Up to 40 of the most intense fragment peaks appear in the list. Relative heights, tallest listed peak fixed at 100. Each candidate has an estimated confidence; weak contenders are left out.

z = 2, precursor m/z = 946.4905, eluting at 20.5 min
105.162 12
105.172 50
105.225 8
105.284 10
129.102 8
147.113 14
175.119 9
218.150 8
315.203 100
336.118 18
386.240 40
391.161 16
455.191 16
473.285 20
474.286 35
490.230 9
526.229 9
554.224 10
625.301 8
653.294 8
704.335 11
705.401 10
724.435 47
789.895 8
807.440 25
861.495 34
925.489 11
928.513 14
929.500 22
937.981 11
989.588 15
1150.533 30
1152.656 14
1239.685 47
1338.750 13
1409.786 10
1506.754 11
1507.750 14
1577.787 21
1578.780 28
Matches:
#1 YDGFAVSYKHPAAVAPAK (very strong, 99%)
Calculated mass: 1890.9628 Da
Precursor mass error: +1.9 ppm
Intensity explained: 72%
Bond coverage: 14 of 17
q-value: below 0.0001
From protein: Tetratricopeptide repeat protein (Amuc_0543, B2UP11)
Position in protein: 310-327
Neutral mass: 1890.966 Da
Order taken from the database: Y1-D2, P11-A13
Ion assignments:
105.162 12 ?
105.172 50 ?
105.225 8 ?
105.284 10 ?
129.102 8 y1-H2O
147.113 14 y1
175.119 9 ?
218.150 8 y2
315.203 100 y3
336.118 18 b3
386.240 40 y4
391.161 16 internal DGFA
455.191 16 ?
473.285 20 ?
474.286 35 ?
490.230 9 ?
526.229 9 a5
554.224 10 b5
625.301 8 a6
653.294 8 b6
704.335 11 b13²⁺
705.401 10 y14²⁺
724.435 47 y8
789.895 8 ?
807.440 25 y16²⁺
861.495 34 y9
925.489 11 ?
928.513 14 ?
929.500 22 ?
937.981 11 parent-NH3²⁺
989.588 15 y10
1150.533 30 b10-H2O
1152.656 14 y11
1239.685 47 y12
1338.750 13 y13
1409.786 10 y14
1506.754 11 b14
1507.750 14 b14 isotope
1577.787 21 b15
1578.780 28 b15 isotope

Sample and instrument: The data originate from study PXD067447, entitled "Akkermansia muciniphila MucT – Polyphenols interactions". The biological source of the sample is Akkermansia muciniphila ATCC BAA-835. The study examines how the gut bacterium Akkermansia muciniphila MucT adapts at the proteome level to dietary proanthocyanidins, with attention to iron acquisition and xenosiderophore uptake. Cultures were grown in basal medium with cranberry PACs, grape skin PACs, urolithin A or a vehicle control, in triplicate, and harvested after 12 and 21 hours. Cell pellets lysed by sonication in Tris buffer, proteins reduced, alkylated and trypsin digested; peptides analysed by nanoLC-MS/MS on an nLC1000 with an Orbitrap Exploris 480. The sample: strain: MucT (ATCC BAA-835); material: cells; medium: basal medium; treatment: vehicle control; time: 12 h. Digestion of the proteins employed trypsin. The fragmentation method was HCD, and the measurements were made on Orbitrap Exploris 480.